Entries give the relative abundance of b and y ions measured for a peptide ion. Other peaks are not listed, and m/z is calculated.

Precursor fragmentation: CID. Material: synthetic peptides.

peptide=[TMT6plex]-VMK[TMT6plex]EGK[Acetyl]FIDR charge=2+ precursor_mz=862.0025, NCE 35
290.146 20 y2
329.239 80 b1
403.230 10 y3
460.279 40 b2
550.298 50 y4
587.357 100 b6²⁺
632.367 50 y8²⁺
660.891 210 b7²⁺
697.887 160 y9²⁺
717.433 150 b8²⁺
720.404 10 y5
774.947 999 b9²⁺
777.425 360 y6
817.537 150 b3
906.468 80 y7
946.580 290 b4
1003.601 30 b5
1173.707 80 b6
1263.726 50 y8
1320.775 60 b7
1394.766 180 y9
1433.859 30 b8
1548.886 579 b9

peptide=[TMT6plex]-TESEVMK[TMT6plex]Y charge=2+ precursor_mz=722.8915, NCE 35
331.218 140 b1
385.228 10 y4²⁺
460.260 320 b2
493.265 10 y6²⁺
539.339 250 y2
547.292 100 b3
632.355 999 b7²⁺
670.380 380 y3
676.335 400 b4
769.448 350 y4
775.404 280 b5
898.491 140 y5
906.444 260 b6
985.523 539 y6
1114.565 220 y7

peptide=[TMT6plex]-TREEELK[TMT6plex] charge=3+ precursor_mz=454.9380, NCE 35
244.163 150 b2²⁺
245.184 70 y2²⁺
308.684 190 b3²⁺
309.705 20 y3²⁺
331.218 80 b1
373.206 450 b4²⁺
374.226 170 y4²⁺
376.276 999 y1
437.727 689 b5²⁺
438.747 70 y5²⁺
487.319 20 b2
489.360 779 y2
494.269 130 b6²⁺
516.798 60 y6²⁺
616.362 30 b3
618.402 450 y3
745.404 20 b4
747.445 80 y4
874.447 50 b5
876.488 40 y5
987.531 30 b6

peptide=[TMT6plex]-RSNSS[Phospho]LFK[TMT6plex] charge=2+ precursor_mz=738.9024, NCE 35
337.693 10 b4²⁺
376.276 220 y1
386.271 100 b1
402.217 10 y4²⁺
445.733 10 y5²⁺
473.303 30 b2
502.754 60 y6²⁺
523.344 110 y2
546.270 20 y7²⁺
551.268 999 b7²⁺
587.346 70 b3
636.428 230 y3
674.378 90 b4
803.427 40 y4
841.377 20 b5
890.459 10 y5
954.461 30 b6
1004.502 40 y6
1091.534 80 y7
1101.529 130 b7

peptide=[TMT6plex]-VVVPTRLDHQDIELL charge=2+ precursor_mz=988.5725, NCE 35
329.239 50 b1
428.307 100 b2
487.313 30 y4
527.375 180 b3
555.348 130 b8²⁺
602.340 20 y5
623.877 90 b9²⁺
624.428 30 b4
687.906 160 b10²⁺
730.398 30 y6
745.420 759 b11²⁺
774.923 10 y13²⁺
801.962 300 b12²⁺
824.457 20 y14²⁺
866.483 999 b13²⁺
867.457 270 y7
881.577 60 b6
923.025 649 b14²⁺
994.661 10 b7
1095.568 10 y9
1109.688 500 b8
1246.747 50 b9
1352.717 10 y11
1374.806 10 b10
1449.770 210 y12
1489.832 10 b11
1548.838 50 y13
1647.906 70 y14

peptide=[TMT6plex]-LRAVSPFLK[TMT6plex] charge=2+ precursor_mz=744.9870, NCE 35
343.254 190 b1
367.244 10 y4²⁺
376.276 999 y1
378.750 10 b5²⁺
410.760 10 y5²⁺
489.360 430 y2
499.355 410 b2
500.811 130 b7²⁺
557.353 100 b8²⁺
570.393 190 b3
573.863 150 y8²⁺
636.428 100 y3
669.461 400 b4
733.481 629 y4
756.493 180 b5
820.513 410 y5
853.546 20 b6
919.581 240 y6
990.619 589 y7
1000.614 250 b7
1113.698 759 b8
1146.720 130 y8

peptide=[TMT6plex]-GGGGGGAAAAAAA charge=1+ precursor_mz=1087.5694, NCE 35
344.213 20 b2
401.235 20 b3
458.256 40 b4
515.278 50 b5
572.299 110 b6
573.299 30 y8
643.336 240 b7
687.342 30 y10
714.373 500 b8
744.363 20 y11
785.410 669 b9
801.385 20 y12
856.447 909 b10
927.485 999 b11
998.522 879 b12

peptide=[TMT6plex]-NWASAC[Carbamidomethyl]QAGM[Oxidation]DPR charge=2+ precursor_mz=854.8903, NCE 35
272.172 579 y2
344.213 40 b1
530.292 60 b2
591.255 20 y5
601.330 70 b3
759.399 40 b5
919.429 20 b6
1047.488 10 b7
1118.525 70 b8
1175.547 10 b9
1179.488 10 y11
1365.567 30 y12
1437.609 999 b11

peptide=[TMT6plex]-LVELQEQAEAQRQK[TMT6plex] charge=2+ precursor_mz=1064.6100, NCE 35
343.254 200 b1
376.276 178 y1
442.323 355 b2
504.334 200 y2
571.365 577 b3
658.860 44 y9²⁺
660.435 155 y3
684.449 377 b4
722.889 111 y10²⁺
779.431 355 y11²⁺
788.494 244 y4
812.508 488 b5
843.952 155 y12²⁺
859.531 999 y5
876.976 200 b13²⁺
893.486 377 y13²⁺
941.551 866 b6
988.574 311 y6
1059.611 67 y7
1069.609 111 b7
1140.646 289 b8
1187.669 599 y8
1269.689 777 b9
1316.712 422 y9
1340.726 111 b10
1444.771 466 y10
1468.785 244 b11
1557.855 577 y11
1624.886 355 b12
1686.897 466 y12
1752.944 222 b13
1785.966 333 y13

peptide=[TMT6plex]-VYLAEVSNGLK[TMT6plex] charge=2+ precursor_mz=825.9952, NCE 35
329.239 450 b1
376.276 470 y1
489.360 90 y2
492.302 669 b2
546.381 300 y3
605.386 699 b3
660.424 270 y4
661.880 60 y10²⁺
676.423 529 b4
747.456 999 y5
805.466 729 b5
846.525 609 y6
904.534 609 b6
975.567 519 y7
991.566 210 b7
1046.604 849 y8
1105.609 110 b8
1159.688 430 y9
1162.631 170 b9
1275.715 210 b10
1322.752 689 y10